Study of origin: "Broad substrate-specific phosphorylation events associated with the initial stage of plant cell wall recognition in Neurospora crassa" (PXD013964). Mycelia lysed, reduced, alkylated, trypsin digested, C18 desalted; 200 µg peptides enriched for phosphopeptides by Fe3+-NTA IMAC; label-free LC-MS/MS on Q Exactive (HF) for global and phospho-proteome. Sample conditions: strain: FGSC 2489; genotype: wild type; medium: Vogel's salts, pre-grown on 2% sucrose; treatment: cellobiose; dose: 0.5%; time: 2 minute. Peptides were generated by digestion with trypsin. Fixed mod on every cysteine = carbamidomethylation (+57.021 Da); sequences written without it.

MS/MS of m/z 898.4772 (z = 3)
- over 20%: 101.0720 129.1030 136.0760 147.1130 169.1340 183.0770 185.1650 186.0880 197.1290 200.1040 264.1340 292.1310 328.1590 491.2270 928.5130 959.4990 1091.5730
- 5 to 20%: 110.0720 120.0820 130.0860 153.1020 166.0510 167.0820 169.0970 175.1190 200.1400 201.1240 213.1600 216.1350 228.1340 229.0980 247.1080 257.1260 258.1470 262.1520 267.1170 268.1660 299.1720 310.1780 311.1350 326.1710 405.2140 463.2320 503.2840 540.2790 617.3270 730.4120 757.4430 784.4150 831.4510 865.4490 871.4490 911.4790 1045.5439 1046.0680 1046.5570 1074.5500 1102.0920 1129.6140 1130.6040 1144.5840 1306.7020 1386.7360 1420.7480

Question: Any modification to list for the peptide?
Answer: Negative.

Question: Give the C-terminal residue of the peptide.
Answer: Lysine [K].

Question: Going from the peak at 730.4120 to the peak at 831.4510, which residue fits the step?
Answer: The residue mass of threonine (T) is 101.0477, which matches the gap of 101.0390.

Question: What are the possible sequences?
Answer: AQQYIGQLDKELSKYPTLNNLEK (0.99)

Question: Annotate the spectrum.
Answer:
101.07 immonium Q
129.10 y1-H2O
130.09 y1-NH3
136.08 immonium Y
147.11 y1
183.08 b2-NH3
186.09 internal GQ
200.10 b2
200.14 internal LN-CO
201.12 internal LS
216.14 internal SK
228.13 internal LN
257.13 internal QQ
258.15 y2-H2O
264.13 internal QY-CO
292.13 internal QY
299.17 internal IGQ
311.14 b3-NH3
328.16 b3
405.21 internal QYI
463.23 a4
491.23 b4
503.28 y4
540.28 internal PTLNN
617.33 y5
730.41 y6
831.45 y7
911.48 y8-NH3
928.51 y8
1074.55 y9-NH3
1091.57 y9
1102.09 y19(2+)
1144.58 b20-NH3(2+)
1306.70 y11